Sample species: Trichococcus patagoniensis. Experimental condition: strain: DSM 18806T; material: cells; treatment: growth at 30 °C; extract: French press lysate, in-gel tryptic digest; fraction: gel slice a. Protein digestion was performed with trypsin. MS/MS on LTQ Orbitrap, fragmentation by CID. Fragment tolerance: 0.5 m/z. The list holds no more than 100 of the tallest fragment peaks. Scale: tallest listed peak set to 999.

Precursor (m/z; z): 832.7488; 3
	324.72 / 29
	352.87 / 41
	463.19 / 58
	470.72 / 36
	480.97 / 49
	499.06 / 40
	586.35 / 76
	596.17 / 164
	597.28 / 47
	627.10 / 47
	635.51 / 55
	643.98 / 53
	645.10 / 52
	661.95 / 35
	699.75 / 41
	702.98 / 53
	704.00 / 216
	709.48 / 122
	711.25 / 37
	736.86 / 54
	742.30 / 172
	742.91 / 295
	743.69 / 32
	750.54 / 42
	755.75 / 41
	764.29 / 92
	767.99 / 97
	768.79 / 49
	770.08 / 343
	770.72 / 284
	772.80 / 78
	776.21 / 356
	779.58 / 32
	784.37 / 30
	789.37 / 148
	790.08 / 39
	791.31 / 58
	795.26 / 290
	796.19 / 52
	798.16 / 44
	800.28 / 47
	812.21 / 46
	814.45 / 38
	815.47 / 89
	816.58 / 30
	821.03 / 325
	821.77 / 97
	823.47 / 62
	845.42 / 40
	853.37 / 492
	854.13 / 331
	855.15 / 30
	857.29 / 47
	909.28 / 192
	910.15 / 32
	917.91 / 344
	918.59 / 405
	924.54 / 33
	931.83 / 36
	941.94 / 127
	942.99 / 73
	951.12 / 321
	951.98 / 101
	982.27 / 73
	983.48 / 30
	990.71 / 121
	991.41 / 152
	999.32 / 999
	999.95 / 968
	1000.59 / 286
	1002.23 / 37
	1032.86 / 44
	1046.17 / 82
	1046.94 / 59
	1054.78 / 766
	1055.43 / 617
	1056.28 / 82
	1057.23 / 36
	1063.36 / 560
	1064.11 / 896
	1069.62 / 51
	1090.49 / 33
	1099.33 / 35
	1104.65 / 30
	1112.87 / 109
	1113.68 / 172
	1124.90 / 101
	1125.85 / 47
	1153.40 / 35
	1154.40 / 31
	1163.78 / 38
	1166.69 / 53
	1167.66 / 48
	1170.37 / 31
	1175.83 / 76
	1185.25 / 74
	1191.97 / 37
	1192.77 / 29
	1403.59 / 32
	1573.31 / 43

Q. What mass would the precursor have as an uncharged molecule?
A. Multiplying (m/z − 1.00728) by 3 gives a neutral mass of 2495.225 Da.

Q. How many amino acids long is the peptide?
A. 22 residues long.

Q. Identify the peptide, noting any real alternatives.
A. LGTVQYEGNHQVFVGRDYGQTK
Estimated confidence: 0.98
Close rivals: none

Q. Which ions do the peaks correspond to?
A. y17^2 (999.32), y18^2 (1063.36), y15^2 (853.37), y20^3 (776.21), y16^2 (917.91), b17^2 (951.12), y21^3 (795.26), y16-18^2 or y16-17^2 (909.28), y5 or b16^3 (596.17), b17-18^2 (941.94), y18^3 (709.48), y17-18^2 (990.71), y19^2 (1112.87), b20^2 (1124.90), y13^2 (767.99), b15^2 (815.47), b7 (791.31), y11^2 (635.51), y20^2 (1163.78), y6 (711.25), y8 (924.54)

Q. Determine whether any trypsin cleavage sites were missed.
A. No cut occurred after R16, so the count is 1.

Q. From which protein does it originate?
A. ATP-dependent zinc metalloprotease FtsH (ftsH, A0A2T5IPB1), residues 550 to 571.

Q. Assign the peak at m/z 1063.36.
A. m/z 1063.36 corresponds to y18^2, i.e. the last 18 residues (QYEGNHQVFVGRDYGQTK), charge 2+.